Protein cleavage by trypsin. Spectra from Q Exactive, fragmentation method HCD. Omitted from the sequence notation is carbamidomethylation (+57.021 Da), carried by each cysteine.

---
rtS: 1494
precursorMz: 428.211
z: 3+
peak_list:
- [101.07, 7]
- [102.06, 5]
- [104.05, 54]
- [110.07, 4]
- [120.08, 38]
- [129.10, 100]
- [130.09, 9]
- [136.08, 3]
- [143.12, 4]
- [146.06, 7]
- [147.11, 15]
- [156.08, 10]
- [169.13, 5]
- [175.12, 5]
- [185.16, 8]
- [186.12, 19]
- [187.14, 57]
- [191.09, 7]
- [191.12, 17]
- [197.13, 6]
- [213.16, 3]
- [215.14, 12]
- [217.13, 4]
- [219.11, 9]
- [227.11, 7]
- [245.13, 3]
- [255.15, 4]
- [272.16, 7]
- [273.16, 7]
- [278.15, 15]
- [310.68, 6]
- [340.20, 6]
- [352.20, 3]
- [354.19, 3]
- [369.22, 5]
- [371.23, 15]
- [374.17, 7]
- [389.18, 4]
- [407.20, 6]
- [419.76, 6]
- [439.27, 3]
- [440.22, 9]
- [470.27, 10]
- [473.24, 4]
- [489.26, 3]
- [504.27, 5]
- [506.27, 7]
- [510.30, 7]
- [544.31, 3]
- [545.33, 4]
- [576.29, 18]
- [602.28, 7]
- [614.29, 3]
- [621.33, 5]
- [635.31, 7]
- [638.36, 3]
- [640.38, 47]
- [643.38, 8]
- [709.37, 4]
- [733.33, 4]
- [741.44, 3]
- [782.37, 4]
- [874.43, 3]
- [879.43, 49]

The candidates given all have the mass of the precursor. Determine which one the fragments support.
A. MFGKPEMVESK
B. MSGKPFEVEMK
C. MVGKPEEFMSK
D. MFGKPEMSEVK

MSGKPFEVEMK, listed as B. Matched b and y ions stand at 2 for A, 11 for B, 2 for C and 2 for D.

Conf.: confident, 99%
Matched peaks: y1-18 = 129.10; immonium M = 104.05; y7 = 879.43; immonium F = 120.08; y10^2+ = 576.29; y2 = 278.15; y1 = 147.11; y7^2+ = 440.22; y1-17 = 130.09; int(PFE) = 374.17; a2 = 191.09; y4 = 506.27; y5 = 635.31; int(SGK) = 273.16; int(PFEVE) = 602.28; y3 = 407.20; immonium E = 102.06; y8^2+ = 504.27; int(PFEV) = 473.24; b7^2+ = 389.18; int(SGK-18) = 255.15; y6 = 782.37; int(PFEVEM) = 733.33